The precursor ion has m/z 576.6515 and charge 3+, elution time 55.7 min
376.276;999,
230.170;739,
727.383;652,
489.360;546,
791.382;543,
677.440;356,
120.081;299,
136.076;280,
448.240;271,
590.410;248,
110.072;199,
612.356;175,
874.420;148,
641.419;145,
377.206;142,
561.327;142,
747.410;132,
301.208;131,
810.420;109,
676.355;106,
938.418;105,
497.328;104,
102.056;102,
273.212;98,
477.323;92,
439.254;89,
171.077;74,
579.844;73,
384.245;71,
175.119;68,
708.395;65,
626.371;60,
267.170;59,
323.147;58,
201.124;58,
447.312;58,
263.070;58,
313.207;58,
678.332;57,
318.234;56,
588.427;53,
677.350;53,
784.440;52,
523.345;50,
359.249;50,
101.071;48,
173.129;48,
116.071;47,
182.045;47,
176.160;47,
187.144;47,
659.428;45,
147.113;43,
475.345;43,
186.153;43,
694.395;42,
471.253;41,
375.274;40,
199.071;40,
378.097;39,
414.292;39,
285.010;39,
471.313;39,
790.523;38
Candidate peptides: {"(+229.16)-M(+15.99)ALDDM(+15.99)ISTLK(+229.16)": 0.99}
Modifications: a TMT 6/10/11-plex tag on the N-terminus, oxidation on M1, oxidation on M6 and a TMT 6/10/11-plex tag on K11 | Monoisotopic mass: 1726.9251 Da | Precursor error: +4.4 ppm | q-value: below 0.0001 | Protein's organism: Mus musculus | Precursor neutral mass: 1726.933 Da | Residues the ladder does not order: none
Peak identities: 173.129 internal IS-CO, 201.124 internal IS, 230.170 intact tag, 263.070 internal DM(+15.99), 359.249 y1-NH3, 376.276 y1, 377.206 b1, 378.097 internal DDM(+15.99), 384.245 b2-CH4SO, 448.240 b2, 489.360 y2, 497.328 b3-CH4SO, 561.327 b3, 590.410 y3, 612.356 b4-CH4SO, 659.428 y4-H2O, 676.355 b4, 677.440 y4, 727.383 b5-CH4SO, 790.523 y5, 791.382 b5, 874.420 b6-CH4SO, 938.418 b6

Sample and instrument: Organism: Mus musculus. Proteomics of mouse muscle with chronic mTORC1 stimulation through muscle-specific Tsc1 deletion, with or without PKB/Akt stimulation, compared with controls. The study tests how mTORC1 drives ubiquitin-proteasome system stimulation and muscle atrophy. Recorded for this sample: material: skeletal muscle. Peptides were produced with trypsin as the protease. Measured on Q Exactive HF.